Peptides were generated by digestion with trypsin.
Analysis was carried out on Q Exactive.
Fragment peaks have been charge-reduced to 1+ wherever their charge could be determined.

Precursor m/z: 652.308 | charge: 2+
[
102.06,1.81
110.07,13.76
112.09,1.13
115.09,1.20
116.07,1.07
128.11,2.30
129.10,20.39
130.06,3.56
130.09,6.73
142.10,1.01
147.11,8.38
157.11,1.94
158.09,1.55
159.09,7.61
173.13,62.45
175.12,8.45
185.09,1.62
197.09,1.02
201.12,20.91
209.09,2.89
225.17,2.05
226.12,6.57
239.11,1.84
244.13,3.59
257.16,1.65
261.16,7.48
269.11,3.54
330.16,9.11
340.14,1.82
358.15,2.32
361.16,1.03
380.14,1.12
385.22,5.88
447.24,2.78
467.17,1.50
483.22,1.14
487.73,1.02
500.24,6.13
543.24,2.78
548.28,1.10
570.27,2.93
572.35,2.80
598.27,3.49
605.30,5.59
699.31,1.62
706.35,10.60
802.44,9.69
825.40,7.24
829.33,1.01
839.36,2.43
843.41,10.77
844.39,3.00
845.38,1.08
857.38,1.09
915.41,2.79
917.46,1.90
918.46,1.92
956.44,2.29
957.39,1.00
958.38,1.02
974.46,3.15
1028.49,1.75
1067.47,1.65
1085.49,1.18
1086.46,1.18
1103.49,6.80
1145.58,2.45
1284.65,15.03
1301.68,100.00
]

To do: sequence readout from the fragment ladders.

The uncharged mass of the precursor at m/z 652.308 (2+) is 1302.601 Da.

Reading the y ions from the C-terminus, with water plus a proton (19.018) as the start:
y1 147.11: +128.09 = K
y2 261.16: +114.05 = N
y3 447.24: +186.08 = W
y4 548.28: +101.04 = T
y5 605.30: +57.02 = G
y6 706.35: +101.05 = T
y7 843.41: +137.06 = H
y8 974.46: +131.05 = M
y9 1103.49: +129.03 = E
Delta mass, final y ion to intact peptide (MH+): 200.12 = a gap, perhaps L/I + S, or T + V

b series read N-terminus first; origin at a proton (1.007):
b2 201.12: +200.11 = a gap, perhaps L/I + S, or T + V
b3 330.16: +129.04 = E
b5 598.27: +268.11 = a gap, perhaps H + M
b6 699.31: +101.04 = T
b8 857.38: +158.07 = a gap, perhaps A + S, or G + T
The gap from the last b ion to the whole peptide (MH+, less water) is 428.22, which corresponds to a stretch that the mass alone does not identify

These singly charged ions give only part of the sequence: [200.11]EMHTGTWNK.

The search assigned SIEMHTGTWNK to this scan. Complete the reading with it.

- SI: calculated 200.116, observed 200.11
Peptide mass: 1302.603 Da (calculated).

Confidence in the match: 99%
Marked peaks: imm. E at 102.06, imm. H at 110.07, y1-H2O at 129.10, y1-NH3 at 130.09, y1 at 147.11, imm. W at 159.09, a2 at 173.13, b2 at 201.12, HT internal at 239.11, y2-NH3 at 244.13, y2 at 261.16, MH internal at 269.11, b3 at 330.16, y3 at 447.24, y8^2 at 487.73, y9-H2O^2 at 543.24, y4 at 548.28, a5 at 570.27, b5 at 598.27, y5 at 605.30, b6 at 699.31, y6 at 706.35, y7-H2O at 825.40, b8-H2O at 839.36, y7 at 843.41, b8 at 857.38, y8-H2O at 956.44, y8 at 974.46, y9-H2O at 1085.49, y9-NH3 at 1086.46, y9 at 1103.49